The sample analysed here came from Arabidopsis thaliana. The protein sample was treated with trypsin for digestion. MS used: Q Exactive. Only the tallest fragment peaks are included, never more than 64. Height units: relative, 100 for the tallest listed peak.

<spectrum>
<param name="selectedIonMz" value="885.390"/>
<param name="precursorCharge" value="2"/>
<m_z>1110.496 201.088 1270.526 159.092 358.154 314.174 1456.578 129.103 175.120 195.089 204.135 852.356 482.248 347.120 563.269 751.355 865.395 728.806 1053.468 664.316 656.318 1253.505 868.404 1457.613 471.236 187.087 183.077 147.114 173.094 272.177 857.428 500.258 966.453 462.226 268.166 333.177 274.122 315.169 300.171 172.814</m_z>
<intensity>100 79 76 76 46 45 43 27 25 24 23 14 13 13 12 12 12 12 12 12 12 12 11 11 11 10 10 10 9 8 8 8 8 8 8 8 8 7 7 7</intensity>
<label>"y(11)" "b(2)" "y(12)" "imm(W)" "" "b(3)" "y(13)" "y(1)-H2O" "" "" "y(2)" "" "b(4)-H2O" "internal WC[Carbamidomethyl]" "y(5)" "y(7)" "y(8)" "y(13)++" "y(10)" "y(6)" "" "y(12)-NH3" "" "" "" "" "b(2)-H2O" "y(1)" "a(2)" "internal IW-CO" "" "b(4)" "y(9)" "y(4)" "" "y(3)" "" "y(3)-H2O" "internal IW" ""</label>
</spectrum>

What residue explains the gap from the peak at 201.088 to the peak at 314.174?
Difference 113.086, in line with leucine or isoleucine (L/I) (residue mass 113.084).

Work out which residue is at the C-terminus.
Lysine, symbol K.

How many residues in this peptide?
16 residues in total.

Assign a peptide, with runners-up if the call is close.
EAIWC[Carbamidomethyl]GSTNSTTEEGK [99%]

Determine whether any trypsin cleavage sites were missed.
No site was missed.

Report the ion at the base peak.
At m/z 1110.496: y(11), corresponding to the last 11 residues (GSTNSTTEEGK), charge 1+.

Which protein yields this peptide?
Arginase 2, chloroplastic/mitochondrial (ARGAH2, Q9ZPF5), residues 93 to 108; number of other genes with the same peptide: 3.